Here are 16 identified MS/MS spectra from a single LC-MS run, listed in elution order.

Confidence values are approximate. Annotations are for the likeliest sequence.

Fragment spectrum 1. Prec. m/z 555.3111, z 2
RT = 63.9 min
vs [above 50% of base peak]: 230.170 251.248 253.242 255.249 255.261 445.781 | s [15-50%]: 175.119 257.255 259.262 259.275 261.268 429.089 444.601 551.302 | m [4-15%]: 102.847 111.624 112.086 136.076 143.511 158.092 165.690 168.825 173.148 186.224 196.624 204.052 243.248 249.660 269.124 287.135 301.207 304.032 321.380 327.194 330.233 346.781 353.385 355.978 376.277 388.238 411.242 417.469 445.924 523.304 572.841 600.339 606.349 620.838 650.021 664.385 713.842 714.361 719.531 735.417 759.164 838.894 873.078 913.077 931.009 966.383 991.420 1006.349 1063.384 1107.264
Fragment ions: 175.12 -> y1, 301.21 -> b1, 388.24 -> b2, 551.30 -> b3, 664.39 -> b4, 735.42 -> b5, 158.09 -> y1-NH3, 287.14 -> y2-NH3, 523.30 -> a3, 112.09 -> Imm-R-NH3, 136.08 -> Imm-Y, 230.17 -> whole tag
Candidate: (tmt)-ASYIAAER
Match confidence: fairly confident, 90%

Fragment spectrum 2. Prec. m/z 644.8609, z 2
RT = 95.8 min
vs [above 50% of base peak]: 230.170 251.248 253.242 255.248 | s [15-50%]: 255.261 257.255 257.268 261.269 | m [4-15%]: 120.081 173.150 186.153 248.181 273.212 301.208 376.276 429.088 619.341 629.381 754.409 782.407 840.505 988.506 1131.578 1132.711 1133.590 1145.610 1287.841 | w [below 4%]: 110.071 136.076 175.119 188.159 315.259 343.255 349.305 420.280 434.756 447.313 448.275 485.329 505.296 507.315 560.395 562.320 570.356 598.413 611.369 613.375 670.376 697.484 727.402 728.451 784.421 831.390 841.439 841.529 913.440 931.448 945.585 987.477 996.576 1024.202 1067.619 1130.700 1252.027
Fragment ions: 376.28 -> y1, 507.32 -> y2, 670.38 -> y3, 727.40 -> y4, 784.42 -> y5, 841.44 -> y6, 988.51 -> y7, 301.21 -> b1, 448.28 -> b2, 505.30 -> b3, 562.32 -> b4, 619.34 -> b5, 782.41 -> b6, 913.44 -> b7, 273.21 -> a1, 420.28 -> a2, 754.41 -> a6, 120.08 -> Imm-F, 136.08 -> Imm-Y, 230.17 -> whole tag
Candidate: (tmt)-AFGGGYMK(tmt)
Match confidence: fairly confident, 90%

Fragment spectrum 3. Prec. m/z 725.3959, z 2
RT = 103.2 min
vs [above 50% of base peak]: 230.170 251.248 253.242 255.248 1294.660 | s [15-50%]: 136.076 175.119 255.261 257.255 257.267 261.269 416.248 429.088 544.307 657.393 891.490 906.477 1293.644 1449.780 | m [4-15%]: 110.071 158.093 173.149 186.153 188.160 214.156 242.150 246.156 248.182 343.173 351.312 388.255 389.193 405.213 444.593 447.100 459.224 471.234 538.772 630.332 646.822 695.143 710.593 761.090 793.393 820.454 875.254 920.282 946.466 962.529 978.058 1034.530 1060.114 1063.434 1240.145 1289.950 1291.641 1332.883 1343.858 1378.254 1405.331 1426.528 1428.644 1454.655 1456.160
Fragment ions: 175.12 -> y1, 246.16 -> y2, 630.33 -> y6, 793.39 -> y7, 906.48 -> y8, 1034.53 -> y9, 416.25 -> b1, 544.31 -> b2, 657.39 -> b3, 820.45 -> b4, 891.49 -> b5, 962.53 -> b6, 158.09 -> y1-NH3, 343.17 -> y3-NH3, 471.23 -> y4-NH3, 388.26 -> a1, 1449.78 -> p, 405.21 -> internal-QLY, 136.08 -> Imm-Y, 230.17 -> whole tag
Candidate: (tmt)-WQLYAAQNAR
Match confidence: confident, 99%

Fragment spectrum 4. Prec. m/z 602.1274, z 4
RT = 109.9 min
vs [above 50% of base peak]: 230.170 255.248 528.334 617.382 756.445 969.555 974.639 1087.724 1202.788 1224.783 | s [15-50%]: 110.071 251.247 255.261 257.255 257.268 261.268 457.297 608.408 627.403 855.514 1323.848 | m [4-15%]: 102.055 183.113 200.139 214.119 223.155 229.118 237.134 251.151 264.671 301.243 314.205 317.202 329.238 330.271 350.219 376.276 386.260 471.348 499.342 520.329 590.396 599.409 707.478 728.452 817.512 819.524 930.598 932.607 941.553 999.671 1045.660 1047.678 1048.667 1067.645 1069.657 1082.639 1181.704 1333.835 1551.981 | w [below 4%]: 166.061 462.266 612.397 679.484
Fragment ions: 376.28 -> y1, 520.33 -> y3, 617.38 -> y4, 974.64 -> y5, 1087.72 -> y6, 1224.78 -> y7, 1323.85 -> y8, 329.24 -> b1, 457.30 -> b2, 528.33 -> b3, 627.40 -> b4, 756.45 -> b5, 855.51 -> b6, 969.56 -> b7, 1082.64 -> b8, 1181.70 -> b9, 223.16 -> y2-H2O++, 301.24 -> a1, 599.41 -> a4, 728.45 -> a5, 214.12 -> internal-VN, 229.12 -> internal-VE, 237.13 -> internal-VH, 251.15 -> internal-HL, 350.22 -> internal-IVH, 471.35 -> internal-LK(tmt), 608.41 -> internal-HLK(tmt), 707.48 -> internal-VHLK(tmt), 102.06 -> Imm-E, 110.07 -> Imm-H, 230.17 -> whole tag
Candidate: (tmt)-VQAVEVNIVHLK(tmt)PGSK(tmt)
Match confidence: confident, 99%

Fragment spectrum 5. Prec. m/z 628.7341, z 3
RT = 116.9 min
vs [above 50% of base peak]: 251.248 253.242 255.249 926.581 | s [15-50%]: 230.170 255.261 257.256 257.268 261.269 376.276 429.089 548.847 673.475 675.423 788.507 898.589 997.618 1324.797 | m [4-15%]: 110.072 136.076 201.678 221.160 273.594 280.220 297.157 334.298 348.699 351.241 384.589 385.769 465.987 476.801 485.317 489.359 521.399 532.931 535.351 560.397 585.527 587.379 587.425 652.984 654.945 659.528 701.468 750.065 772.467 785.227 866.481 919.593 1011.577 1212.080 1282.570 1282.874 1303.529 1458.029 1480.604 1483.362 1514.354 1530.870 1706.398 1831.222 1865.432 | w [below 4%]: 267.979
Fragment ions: 376.28 -> y1, 489.36 -> y2, 560.40 -> y3, 675.42 -> y4, 788.51 -> y5, 587.43 -> b1, 701.47 -> b2, 351.24 -> b2++, 926.58 -> b4, 997.62 -> b5, 548.85 -> b6++, 1324.80 -> b8, 673.48 -> a2, 898.59 -> a4, 297.16 -> internal-PQA, 230.17 -> whole tag
Candidate: (tmt)-K(tmt)NPQAVLDALK(tmt)
Match confidence: confident, 99%

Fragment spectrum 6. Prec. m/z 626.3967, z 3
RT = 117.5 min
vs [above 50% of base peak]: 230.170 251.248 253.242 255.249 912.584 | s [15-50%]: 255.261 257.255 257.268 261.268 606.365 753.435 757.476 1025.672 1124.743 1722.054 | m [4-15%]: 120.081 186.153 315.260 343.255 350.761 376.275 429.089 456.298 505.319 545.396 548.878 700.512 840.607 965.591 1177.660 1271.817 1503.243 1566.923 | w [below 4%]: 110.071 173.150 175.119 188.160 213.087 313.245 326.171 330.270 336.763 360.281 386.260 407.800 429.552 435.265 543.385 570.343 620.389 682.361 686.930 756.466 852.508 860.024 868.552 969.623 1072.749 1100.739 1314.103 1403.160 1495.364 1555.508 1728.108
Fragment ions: 376.28 -> y1, 505.32 -> y2, 606.37 -> y3, 753.44 -> y4, 852.51 -> y5, 965.59 -> y6, 1177.66 -> y8, 343.26 -> b1, 700.51 -> b2, 350.76 -> b2++, 912.58 -> b4, 1025.67 -> b5, 1124.74 -> b6, 1271.82 -> b7, 686.93 -> b8++, 315.26 -> a1, 620.39 -> p-H2O+++, 326.17 -> internal-PDL, 570.34 -> internal-K(tmt)PD, 120.08 -> Imm-F, 230.17 -> whole tag
Candidate: (tmt)-IK(tmt)PDLVFTEK(tmt)
Match confidence: confident, 99%

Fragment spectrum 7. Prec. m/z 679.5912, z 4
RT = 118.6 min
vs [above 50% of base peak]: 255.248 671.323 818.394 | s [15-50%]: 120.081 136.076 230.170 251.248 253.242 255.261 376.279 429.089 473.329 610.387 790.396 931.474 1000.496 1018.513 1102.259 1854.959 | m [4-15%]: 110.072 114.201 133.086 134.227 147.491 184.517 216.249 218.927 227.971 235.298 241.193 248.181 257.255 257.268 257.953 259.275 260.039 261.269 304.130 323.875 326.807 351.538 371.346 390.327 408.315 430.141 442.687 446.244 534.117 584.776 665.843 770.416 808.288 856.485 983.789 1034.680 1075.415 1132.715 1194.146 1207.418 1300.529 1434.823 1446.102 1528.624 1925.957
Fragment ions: 376.28 -> y1, 473.33 -> y2, 610.39 -> y3, 770.42 -> y4, 671.32 -> b3, 818.39 -> b4, 931.47 -> b5, 1018.51 -> b6, 1000.50 -> b6-H2O, 790.40 -> a4, 110.07 -> Imm-H, 120.08 -> Imm-F, 136.08 -> Imm-Y, 230.17 -> whole tag
Candidate: (tmt)-YYDFLSAYSAVNQGHC(cam)HPK(tmt)
Match confidence: fairly confident, 90%

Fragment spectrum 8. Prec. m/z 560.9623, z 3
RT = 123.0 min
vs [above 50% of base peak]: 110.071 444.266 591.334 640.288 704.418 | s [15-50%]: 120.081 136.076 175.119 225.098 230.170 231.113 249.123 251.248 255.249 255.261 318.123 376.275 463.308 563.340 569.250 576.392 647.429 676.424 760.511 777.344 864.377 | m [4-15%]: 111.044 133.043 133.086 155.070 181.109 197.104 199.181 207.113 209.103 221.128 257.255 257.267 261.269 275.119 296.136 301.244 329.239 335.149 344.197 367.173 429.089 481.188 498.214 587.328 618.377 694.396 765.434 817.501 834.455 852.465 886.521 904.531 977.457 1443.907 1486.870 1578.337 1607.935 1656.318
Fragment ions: 175.12 -> y1, 335.15 -> y2, 498.21 -> y3, 569.25 -> y4, 640.29 -> y5, 777.34 -> y6, 864.38 -> y7, 977.46 -> y8, 329.24 -> b1, 444.27 -> b2, 591.33 -> b3, 704.42 -> b4, 817.50 -> b5, 904.53 -> b6, 318.12 -> y2-NH3, 481.19 -> y3-NH3, 886.52 -> b6-H2O, 301.24 -> a1, 563.34 -> a3, 676.42 -> a4, 181.11 -> internal-HA-CO, 197.10 -> internal-SH-CO, 209.10 -> internal-HA, 225.10 -> internal-SH, 296.14 -> internal-SHA, 367.17 -> internal-SHAA, 110.07 -> Imm-H, 120.08 -> Imm-F, 133.04 -> Imm-C(cam), 136.08 -> Imm-Y, 230.17 -> whole tag
Candidate: (tmt)-VDFLLSHAAYC(cam)R
Match confidence: confident, 99%

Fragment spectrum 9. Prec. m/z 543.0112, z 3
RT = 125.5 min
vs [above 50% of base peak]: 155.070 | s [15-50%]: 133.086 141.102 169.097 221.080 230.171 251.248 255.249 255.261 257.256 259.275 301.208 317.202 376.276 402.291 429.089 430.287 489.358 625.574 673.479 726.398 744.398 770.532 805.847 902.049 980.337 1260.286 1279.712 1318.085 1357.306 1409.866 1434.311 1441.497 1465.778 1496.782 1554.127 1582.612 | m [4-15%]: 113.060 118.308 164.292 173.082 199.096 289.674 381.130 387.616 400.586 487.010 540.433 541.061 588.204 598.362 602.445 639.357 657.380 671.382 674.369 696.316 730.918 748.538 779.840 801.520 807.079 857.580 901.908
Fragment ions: 376.28 -> y1, 489.36 -> y2, 602.45 -> y3, 673.48 -> y4, 770.53 -> y5, 301.21 -> b1, 657.38 -> b5, 744.40 -> b6, 639.36 -> b5-H2O, 726.40 -> b6-H2O, 230.17 -> whole tag
Candidate: (tmt)-APSATSIPAILK(tmt)
Match confidence: confident, 99%

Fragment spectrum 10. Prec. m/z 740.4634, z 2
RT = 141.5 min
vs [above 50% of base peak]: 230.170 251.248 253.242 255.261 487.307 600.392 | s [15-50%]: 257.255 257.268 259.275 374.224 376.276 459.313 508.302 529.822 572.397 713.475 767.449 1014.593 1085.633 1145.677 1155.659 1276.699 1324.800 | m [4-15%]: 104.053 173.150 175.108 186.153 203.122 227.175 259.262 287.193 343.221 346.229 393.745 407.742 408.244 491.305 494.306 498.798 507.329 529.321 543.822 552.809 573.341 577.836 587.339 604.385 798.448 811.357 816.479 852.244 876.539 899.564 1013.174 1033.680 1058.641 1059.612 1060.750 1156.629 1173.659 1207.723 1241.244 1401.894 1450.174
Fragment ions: 376.28 -> y1, 491.31 -> y2, 604.39 -> y3, 767.45 -> y4, 287.19 -> b1, 374.22 -> b2, 487.31 -> b3, 600.39 -> b4, 713.48 -> b5, 876.54 -> b6, 346.23 -> a2, 459.31 -> a3, 572.40 -> a4, 230.17 -> whole tag
Candidate: (tmt)-GSLIIYLDK(tmt)
Match confidence: confident, 99%

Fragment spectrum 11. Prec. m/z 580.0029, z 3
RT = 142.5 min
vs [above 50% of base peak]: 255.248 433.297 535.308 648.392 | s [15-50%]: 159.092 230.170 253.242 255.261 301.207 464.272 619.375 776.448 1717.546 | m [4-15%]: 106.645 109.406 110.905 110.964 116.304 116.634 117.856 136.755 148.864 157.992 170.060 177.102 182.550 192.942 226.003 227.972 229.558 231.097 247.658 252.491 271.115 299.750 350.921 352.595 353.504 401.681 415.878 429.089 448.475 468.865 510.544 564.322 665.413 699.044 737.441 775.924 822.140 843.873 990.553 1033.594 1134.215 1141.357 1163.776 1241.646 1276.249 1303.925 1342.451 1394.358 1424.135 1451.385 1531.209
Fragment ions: 433.30 -> y2, 619.38 -> y3, 301.21 -> b1, 464.27 -> b2, 535.31 -> b3, 648.39 -> b4, 776.45 -> b5, 159.09 -> Imm-W, 230.17 -> whole tag
Candidate: (tmt)-AYALQLTEWGK(tmt)
Match confidence: confident, 99%

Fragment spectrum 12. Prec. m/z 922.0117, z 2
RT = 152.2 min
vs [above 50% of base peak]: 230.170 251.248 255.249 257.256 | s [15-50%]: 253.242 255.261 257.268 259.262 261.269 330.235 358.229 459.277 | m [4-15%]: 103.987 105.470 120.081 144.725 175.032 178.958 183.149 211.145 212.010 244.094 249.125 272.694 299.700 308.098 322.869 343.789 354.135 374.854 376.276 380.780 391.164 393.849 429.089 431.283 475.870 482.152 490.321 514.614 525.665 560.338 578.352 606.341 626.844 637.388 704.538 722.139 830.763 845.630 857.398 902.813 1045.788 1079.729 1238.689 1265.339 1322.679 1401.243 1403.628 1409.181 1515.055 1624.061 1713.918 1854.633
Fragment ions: 376.28 -> y1, 490.32 -> y2, 637.39 -> y3, 358.23 -> b1, 459.28 -> b2, 606.34 -> b3, 330.24 -> a1, 431.28 -> a2, 578.35 -> a3, 120.08 -> Imm-F, 230.17 -> whole tag
Candidate: (tmt)-QTFPLFNEFNK(tmt)
Match confidence: confident, 98%

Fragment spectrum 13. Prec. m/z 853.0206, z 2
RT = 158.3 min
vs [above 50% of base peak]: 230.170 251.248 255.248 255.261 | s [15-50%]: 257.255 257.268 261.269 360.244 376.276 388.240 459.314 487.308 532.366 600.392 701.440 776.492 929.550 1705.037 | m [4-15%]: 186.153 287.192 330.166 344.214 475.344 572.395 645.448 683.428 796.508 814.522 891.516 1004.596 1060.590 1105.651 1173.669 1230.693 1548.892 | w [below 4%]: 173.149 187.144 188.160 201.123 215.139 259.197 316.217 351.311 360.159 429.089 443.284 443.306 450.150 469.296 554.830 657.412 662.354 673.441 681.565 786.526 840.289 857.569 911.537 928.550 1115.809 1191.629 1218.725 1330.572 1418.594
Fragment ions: 376.28 -> y1, 475.34 -> y2, 532.37 -> y3, 645.45 -> y4, 776.49 -> y5, 891.52 -> y6, 1004.60 -> y7, 1105.65 -> y8, 1218.73 -> y9, 287.19 -> b1, 388.24 -> b2, 487.31 -> b3, 600.39 -> b4, 701.44 -> b5, 814.52 -> b6, 929.55 -> b7, 1060.59 -> b8, 1173.67 -> b9, 1230.69 -> b10, 469.30 -> b3-H2O, 683.43 -> b5-H2O, 796.51 -> b6-H2O, 911.54 -> b7-H2O, 259.20 -> a1, 360.24 -> a2, 459.31 -> a3, 572.40 -> a4, 673.44 -> a5, 786.53 -> a6, 1705.04 -> p, 187.14 -> internal-LT-CO, 201.12 -> internal-TV, 215.14 -> internal-LT, 330.17 -> internal-TLD, 360.16 -> internal-LDM, 230.17 -> whole tag
Candidate: (tmt)-GTVLTLDMLGVK(tmt)
Match confidence: confident, 99%

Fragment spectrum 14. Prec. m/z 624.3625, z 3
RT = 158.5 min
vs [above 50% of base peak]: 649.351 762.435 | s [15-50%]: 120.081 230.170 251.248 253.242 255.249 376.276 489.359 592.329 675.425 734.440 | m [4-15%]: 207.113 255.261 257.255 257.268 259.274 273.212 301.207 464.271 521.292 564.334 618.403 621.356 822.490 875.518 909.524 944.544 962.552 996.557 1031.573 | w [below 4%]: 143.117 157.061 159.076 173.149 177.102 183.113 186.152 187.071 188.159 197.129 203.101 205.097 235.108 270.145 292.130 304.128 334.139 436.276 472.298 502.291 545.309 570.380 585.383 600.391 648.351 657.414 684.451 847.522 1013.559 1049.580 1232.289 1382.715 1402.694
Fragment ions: 376.28 -> y1, 489.36 -> y2, 618.40 -> y3, 675.43 -> y4, 822.49 -> y5, 909.52 -> y6, 996.56 -> y7, 301.21 -> b1, 464.27 -> b2, 521.29 -> b3, 592.33 -> b4, 649.35 -> b5, 762.44 -> b6, 875.52 -> b7, 962.55 -> b8, 1049.58 -> b9, 1382.72 -> b12, 600.39 -> y3-H2O, 657.41 -> y4-H2O, 944.54 -> b8-H2O, 1031.57 -> b9-H2O, 273.21 -> a1, 436.28 -> a2, 564.33 -> a4, 621.36 -> a5, 734.44 -> a6, 847.52 -> a7, 159.08 -> internal-GE-CO, 177.10 -> internal-FG-CO, 187.07 -> internal-GE, 205.10 -> internal-FG, 207.11 -> internal-SF-CO, 235.11 -> internal-SF, 292.13 -> internal-YGA, 334.14 -> internal-FGE, 120.08 -> Imm-F, 230.17 -> whole tag
Candidate: (tmt)-AYGAGLLSSFGELK(tmt)
Match confidence: confident, 99%

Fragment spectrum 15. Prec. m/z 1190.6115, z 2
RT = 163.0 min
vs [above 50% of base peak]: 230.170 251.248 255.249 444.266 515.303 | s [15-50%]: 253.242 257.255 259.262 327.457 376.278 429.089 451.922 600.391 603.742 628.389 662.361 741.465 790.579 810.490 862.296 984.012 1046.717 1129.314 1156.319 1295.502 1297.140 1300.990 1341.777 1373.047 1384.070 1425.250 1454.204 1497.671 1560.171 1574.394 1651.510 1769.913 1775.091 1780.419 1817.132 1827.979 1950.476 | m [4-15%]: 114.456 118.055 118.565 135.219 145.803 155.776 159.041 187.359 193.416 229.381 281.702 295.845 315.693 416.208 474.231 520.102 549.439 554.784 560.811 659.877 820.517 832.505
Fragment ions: 376.28 -> y1, 444.27 -> b2, 515.30 -> b3, 628.39 -> b4, 741.47 -> b5, 600.39 -> a4, 230.17 -> whole tag
Candidate: (tmt)-VDAILC(cam)VAGGWAGGNC(cam)SSK(tmt)
Match confidence: fairly confident, 90%

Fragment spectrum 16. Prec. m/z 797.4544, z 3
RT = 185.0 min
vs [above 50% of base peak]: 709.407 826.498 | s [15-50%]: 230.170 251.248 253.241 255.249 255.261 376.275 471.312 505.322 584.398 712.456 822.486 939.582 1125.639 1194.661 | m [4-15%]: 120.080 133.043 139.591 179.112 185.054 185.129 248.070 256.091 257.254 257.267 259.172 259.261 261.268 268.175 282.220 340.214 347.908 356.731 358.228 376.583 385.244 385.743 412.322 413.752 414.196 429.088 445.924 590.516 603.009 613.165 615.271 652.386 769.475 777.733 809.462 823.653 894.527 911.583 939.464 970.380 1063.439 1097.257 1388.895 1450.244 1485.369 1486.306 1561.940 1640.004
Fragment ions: 376.28 -> y1, 505.32 -> y2, 652.39 -> y3, 709.41 -> y4, 822.49 -> y5, 358.23 -> b1, 471.31 -> b2, 584.40 -> b3, 712.46 -> b4, 769.48 -> b5, 826.50 -> b6, 939.58 -> b7, 1125.64 -> b9, 911.58 -> a7, 185.13 -> internal-LA, 120.08 -> Imm-F, 133.04 -> Imm-C(cam), 230.17 -> whole tag
Candidate: (tmt)-QLIQGGLADC(cam)VLALGFEK(tmt)
Match confidence: confident, 99%

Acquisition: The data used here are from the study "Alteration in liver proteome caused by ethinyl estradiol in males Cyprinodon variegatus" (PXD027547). The biological source of the sample is Cyprinodon variegatus. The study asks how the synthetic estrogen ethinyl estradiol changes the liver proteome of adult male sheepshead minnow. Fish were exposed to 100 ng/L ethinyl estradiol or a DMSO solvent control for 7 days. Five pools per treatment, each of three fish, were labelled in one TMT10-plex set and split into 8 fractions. The digesting enzyme was trypsin. The instrument used was LTQ Orbitrap Elite.